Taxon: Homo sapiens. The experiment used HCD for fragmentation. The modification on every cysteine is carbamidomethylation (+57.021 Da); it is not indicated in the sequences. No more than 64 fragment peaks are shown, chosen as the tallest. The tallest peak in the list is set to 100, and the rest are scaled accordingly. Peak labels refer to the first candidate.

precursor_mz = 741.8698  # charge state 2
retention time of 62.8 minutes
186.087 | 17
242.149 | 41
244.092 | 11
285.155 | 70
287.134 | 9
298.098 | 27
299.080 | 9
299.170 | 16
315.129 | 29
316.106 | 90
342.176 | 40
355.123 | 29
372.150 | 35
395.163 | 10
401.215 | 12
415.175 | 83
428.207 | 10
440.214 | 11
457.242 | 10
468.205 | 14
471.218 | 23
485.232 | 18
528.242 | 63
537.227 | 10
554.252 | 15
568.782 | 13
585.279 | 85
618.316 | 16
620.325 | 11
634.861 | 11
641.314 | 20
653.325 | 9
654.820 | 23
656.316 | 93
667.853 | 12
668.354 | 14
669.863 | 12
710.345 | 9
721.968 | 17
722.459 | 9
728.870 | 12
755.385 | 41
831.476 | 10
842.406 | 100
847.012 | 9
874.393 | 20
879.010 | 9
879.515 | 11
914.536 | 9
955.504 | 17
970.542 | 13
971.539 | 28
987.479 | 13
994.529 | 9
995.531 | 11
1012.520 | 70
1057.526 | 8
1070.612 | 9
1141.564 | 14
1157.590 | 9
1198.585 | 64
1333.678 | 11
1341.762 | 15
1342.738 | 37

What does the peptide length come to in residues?
The peptide has 14 residues.

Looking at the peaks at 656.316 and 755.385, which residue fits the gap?
The distance between the peaks is 99.069, which fits the residue mass of valine (V), 99.068.

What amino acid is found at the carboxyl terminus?
Histidine (H)

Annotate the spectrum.
y2 +CH 316.106, y3 +V 415.175, y5 +GI 585.279, y6 +A 656.316, y7 +V 755.385, y9 +LS 955.504, y10 +G 1012.520, y11 +E 1141.564, y12 +G 1198.585, b2 +(carb)-LQ 285.155, b3 +G 342.176, b4 +E 471.218, b5 +G 528.242, y2-H2O 298.098, y13-H2O++ 654.820, b7-H2O 710.345, int QG 186.087, int AGI 242.149, int GEG 244.092, int QGE 315.129, int QGEG 372.150

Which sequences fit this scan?
(carb)-LQGEGLSVAGIVCH
Probability correct: 99%

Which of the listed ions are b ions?
b2, b3, b4 and b5.

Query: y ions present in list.
y2, y3, y5, y6, y7, y9, y10, y11 and y12.